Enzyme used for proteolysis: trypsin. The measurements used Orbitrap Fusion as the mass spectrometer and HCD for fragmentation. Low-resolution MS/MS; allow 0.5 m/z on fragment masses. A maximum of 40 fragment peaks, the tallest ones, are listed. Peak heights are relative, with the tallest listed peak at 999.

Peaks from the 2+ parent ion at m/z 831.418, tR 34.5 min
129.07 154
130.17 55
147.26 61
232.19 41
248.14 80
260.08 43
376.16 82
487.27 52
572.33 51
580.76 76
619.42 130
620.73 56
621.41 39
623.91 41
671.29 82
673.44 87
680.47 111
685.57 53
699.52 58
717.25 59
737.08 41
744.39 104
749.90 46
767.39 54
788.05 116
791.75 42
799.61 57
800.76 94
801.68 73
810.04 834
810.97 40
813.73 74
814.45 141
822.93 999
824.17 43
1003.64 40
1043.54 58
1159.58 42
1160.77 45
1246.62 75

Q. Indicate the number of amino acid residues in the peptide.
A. 14 residues long.

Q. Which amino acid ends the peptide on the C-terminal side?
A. Lysine [K].

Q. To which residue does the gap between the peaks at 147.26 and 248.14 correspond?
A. Taking the difference yields 100.88, in agreement with threonine (T), residue mass 101.05.

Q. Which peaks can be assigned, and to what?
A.
129.07 → y1-H2O
619.42 → y6
680.47 → y12^2
744.39 → a6 or y13^2
376.16 → y4
671.29 → y12-H2O^2
248.14 → y2
1246.62 → y11
147.26 → y1
717.25 → y7-NH3
1043.54 → b8
487.27 → y5-H2O
623.91 → y11^2
1003.64 → y9

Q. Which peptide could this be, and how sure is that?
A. (carb)-MKLNEIRDNEGATK
Reliability: 85%
Other contenders: something else (prob. 15%)

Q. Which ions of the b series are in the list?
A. b8.

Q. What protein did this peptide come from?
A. Large ribosomal subunit protein uL15 (rplO, A9W4S1), residues 1 to 14.

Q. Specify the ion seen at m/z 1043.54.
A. At m/z 1043.54 the ion is b8, which denotes the first 8 residues (MKLNEIRD), charge 1+.

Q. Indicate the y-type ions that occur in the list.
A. y1, y2, y4, y6, y9, y11 and y12.